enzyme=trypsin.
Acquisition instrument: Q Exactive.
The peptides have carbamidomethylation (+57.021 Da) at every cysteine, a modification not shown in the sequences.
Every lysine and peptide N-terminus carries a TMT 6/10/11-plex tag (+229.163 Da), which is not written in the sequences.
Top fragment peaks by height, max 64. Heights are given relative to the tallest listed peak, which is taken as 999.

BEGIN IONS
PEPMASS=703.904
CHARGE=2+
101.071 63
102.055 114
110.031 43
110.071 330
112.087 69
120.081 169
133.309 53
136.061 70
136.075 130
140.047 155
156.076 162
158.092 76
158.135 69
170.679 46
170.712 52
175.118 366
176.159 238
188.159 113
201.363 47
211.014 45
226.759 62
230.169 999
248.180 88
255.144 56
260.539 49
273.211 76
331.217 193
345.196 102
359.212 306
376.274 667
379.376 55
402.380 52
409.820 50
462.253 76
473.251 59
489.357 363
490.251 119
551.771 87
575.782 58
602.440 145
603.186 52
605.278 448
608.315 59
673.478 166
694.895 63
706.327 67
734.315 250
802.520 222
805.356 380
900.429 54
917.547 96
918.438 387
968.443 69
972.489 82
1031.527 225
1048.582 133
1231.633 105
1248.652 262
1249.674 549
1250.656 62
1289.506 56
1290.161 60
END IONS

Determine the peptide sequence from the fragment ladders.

Precursor (2+) at m/z 703.904: neutral mass 1405.793 Da.

y series, C-terminal end first, starting from the mass of water plus a proton (19.018):
y1 376.274: +357.256 = K(+229.16)
y2 489.357: +113.083 = L/I
y3 602.440: +113.083 = L/I
y4 673.478: +71.038 = A
y5 802.520: +129.042 = E
y6 917.547: +115.027 = D
y7 1048.582: +131.035 = M
Subtracting the last y ion from MH+: 358.22 = E with the terminal +229.16

Reading from the N-terminal end, the b series starts at a proton (1.007):
b1 359.212: +358.205 = E with the terminal +229.16
b2 490.251: +131.039 = M
b3 605.278: +115.027 = D
b4 734.315: +129.037 = E
b5 805.356: +71.041 = A
b6 918.438: +113.082 = L/I
b7 1031.527: +113.089 = L/I
End of the b ladder to MH+ - H2O: 357.26 = K(+229.16)

Record: peptide EMDEAIIK, matched; mass 1405.789 Da, calculated. The steps do not tell L from I, so the letters chosen there are not shown by the ladders.

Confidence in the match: high
Peak annotations:
- immonium E, 102.055
- cleaved tag, 230.169
- a1, 331.217
- b1, 359.212
- y1, 376.274
- a2, 462.253
- y2, 489.357
- b2, 490.251
- y3, 602.440
- b3, 605.278
- y4, 673.478
- precursor-H2O(2+), 694.895
- a4, 706.327
- b4, 734.315
- y5, 802.520
- b5, 805.356
- b6-H2O, 900.429
- y6, 917.547
- b6, 918.438
- b7, 1031.527
- y7, 1048.582